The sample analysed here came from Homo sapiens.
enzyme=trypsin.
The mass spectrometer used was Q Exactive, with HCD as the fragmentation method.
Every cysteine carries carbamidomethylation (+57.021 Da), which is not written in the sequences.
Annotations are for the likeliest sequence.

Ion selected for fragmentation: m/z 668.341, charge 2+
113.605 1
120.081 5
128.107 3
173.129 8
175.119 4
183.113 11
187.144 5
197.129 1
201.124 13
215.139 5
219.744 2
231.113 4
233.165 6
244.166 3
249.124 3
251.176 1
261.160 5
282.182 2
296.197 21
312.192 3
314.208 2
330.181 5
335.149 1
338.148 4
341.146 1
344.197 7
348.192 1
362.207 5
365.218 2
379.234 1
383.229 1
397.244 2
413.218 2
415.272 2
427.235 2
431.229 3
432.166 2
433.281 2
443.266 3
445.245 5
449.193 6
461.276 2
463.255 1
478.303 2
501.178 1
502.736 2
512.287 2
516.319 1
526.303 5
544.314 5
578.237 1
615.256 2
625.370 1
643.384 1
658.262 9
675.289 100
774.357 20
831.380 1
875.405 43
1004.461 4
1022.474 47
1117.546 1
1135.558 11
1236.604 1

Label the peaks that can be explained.
- 175.12: y1 +R
- 335.15: y2 +C
- 449.19: y3 +N
- 578.24: y4 +E
- 675.29: y5 +P
- 338.15: y5(2+)
- 774.36: y6 +V
- 875.41: y7 +T
- 1022.47: y8 +F
- 1135.56: y9 +I
- 1236.60: y10 +T
- 201.12: b2 +VT
- 314.21: b3 +I
- 461.28: b4 +F
- 432.17: y3-NH3
- 658.26: y5-NH3
- 1004.46: y8-H2O
- 502.74: y8-H2O(2+)
- 1117.55: y9-H2O
- 183.11: b2-H2O
- 296.20: b3-H2O
- 443.27: b4-H2O
- 544.31: b5-H2O
- 643.38: b6-H2O
- 173.13: a2
- 433.28: a4
- 187.14: internal TI-CO
- 197.13: internal VP
- 215.14: internal TI
- 231.11: internal FT-H2O
- 233.17: internal IF-CO
- 249.12: internal FT
- 261.16: internal IF
- 330.18: internal FTV-H2O
- 341.15: internal PEN
- 344.20: internal TIF-H2O
- 348.19: internal FTV
- 362.21: internal TIF
- 445.25: internal FTVP
- 463.26: internal TIFT
- 501.18: internal PENC
- 120.08: imm. F

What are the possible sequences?
VTIFTVPENCR
Chance of being right: 0.99
Competing matches: n/a

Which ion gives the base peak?
The ion y5 gives the peak at m/z 675.289; it corresponds to the last 5 residues (PENCR), charge 1+.

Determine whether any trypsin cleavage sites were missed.
No site was missed.

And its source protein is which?
Desmocollin-1 (DSC1, Q08554), residues 246 to 256.

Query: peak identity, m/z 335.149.
That peak, m/z 335.149, is y2: the last 2 residues (CR), charge 1+.